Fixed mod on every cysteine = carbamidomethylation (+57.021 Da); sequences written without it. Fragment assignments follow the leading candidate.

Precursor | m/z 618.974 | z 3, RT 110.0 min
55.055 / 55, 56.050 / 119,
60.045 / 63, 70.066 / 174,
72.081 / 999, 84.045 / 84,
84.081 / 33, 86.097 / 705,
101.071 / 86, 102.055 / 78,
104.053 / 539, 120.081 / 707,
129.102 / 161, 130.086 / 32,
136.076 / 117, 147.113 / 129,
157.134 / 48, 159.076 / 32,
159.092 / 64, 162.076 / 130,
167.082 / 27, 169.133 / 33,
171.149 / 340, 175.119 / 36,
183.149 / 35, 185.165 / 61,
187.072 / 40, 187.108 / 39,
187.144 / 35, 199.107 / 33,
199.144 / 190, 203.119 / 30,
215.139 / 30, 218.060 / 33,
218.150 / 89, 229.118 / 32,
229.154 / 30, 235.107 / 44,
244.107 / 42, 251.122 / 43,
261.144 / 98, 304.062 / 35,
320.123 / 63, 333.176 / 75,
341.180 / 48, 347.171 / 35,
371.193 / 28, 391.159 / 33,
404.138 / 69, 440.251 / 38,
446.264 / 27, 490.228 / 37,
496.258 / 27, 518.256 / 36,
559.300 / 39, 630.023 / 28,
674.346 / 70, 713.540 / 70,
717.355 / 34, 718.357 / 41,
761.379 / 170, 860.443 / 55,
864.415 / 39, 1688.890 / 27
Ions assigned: y1 +K = 147.113, y2 +A = 218.150, y3 +D = 333.176, y4 +L = 446.264, y6 +NN = 674.346, y7 +S = 761.379, y8 +V = 860.443, b2 +VV = 199.144, b4 +GD = 371.193, b5 +F = 518.256, b7 +AQ = 717.355, b8 +F = 864.415, y1-H2O = 129.102, y1-NH3 = 130.086, a2 = 171.149, int(DA-CO) = 159.076, int(DA) = 187.072, int(VS) = 187.108, int(LD) = 229.118, int(GDF) = 320.123, int(FAQ) = 347.171, int(GDFA) = 391.159, S immonium = 60.045, V immonium = 72.081, Q-NH3 immonium = 84.045, K-NH3 immonium = 84.081, L/I immonium = 86.097, Q immonium = 101.071, M immonium = 104.053, F immonium = 120.081
Ranked matches:
#1 VVGDFAQFMVSNNLDAK (very strong)
Modifications: none
Molecular formula: C82H127N21O26S
Backbone bonds with an ion: 12 of 16
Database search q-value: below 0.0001
Organism: Cryptococcus neoformans
Neutral mass: 1853.900 Da
Order not fixed by the main ion series: G3-D4, A6-Q7

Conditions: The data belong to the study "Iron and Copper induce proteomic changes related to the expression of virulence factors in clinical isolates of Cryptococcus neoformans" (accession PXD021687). The sample comes from Cryptococcus neoformans VNI. The sample: strain: clinical isolate 2807 (VNI); material: cytoplasmic protein extract of yeast cells; medium: minimal medium. Protease used: trypsin. The experiment used Q Exactive HF as its mass spectrometer.